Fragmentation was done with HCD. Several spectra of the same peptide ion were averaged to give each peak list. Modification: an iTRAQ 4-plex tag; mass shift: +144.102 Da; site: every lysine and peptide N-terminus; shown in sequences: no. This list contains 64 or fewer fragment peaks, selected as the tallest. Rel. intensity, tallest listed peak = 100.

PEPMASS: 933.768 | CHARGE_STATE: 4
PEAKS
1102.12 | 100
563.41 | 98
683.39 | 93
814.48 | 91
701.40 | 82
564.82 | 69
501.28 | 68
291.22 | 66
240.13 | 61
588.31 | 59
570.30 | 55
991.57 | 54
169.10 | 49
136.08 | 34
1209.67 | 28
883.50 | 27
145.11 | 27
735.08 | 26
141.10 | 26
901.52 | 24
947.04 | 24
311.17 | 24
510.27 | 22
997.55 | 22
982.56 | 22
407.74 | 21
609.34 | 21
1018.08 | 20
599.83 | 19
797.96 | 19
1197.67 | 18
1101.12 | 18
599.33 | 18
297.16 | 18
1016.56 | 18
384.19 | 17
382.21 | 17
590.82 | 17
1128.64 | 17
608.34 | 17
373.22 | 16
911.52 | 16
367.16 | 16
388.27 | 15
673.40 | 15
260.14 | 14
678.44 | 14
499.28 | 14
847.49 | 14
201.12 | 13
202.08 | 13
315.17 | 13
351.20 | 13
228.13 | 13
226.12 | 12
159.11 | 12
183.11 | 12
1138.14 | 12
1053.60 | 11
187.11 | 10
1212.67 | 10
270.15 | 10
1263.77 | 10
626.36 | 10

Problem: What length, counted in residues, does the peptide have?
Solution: It contains 31 residues.

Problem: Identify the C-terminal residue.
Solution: K, lysine.

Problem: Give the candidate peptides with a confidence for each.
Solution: DIQSLLSNLSVGSAPAAAAQVTTEKPSEDKK (0.99)

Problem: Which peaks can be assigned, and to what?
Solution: 291.22 [y1], 563.41 [y2], 678.44 [y3], 991.57 [y6], 1263.77 [y7], 797.96 [y10 2+], 847.49 [y11 2+], 911.52 [y12 2+], 947.04 [y13 2+], 982.56 [y14 2+], 1018.08 [y15 2+], 1053.60 [y16 2+], 1102.12 [y17 2+], 735.08 [y17 3+], 1209.67 [y20 2+], 260.14 [b1], 373.22 [b2], 501.28 [b3], 588.31 [b4], 701.40 [b5], 814.48 [b6], 901.52 [b7], 1128.64 [b9], 570.30 [b4-H2O], 683.39 [b5-H2O], 883.50 [b7-H2O], 997.55 [b8-H2O], 1197.67 [b10-H2O], 673.40 [a5], 141.10 [internal AP-CO], 159.11 [internal SV-CO], 169.10 [internal AP], 183.11 [internal SL-H2O], 187.11 [internal SV], 201.12 [internal SL], 202.08 [internal SN], 228.13 [internal NL], 240.13 [internal APA], 297.16 [internal LSN-H2O], 311.17 [internal APAA], 315.17 [internal LSN], 382.21 [internal PAAAA], 510.27 [internal PAAAAQ], 145.11 [tag ion]

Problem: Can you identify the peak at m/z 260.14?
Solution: The ion b1 gives the peak at m/z 260.14; it corresponds to the first residue (D), charge 1+.

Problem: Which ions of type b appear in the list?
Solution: b1, b2, b3, b4, b5, b6, b7 and b9.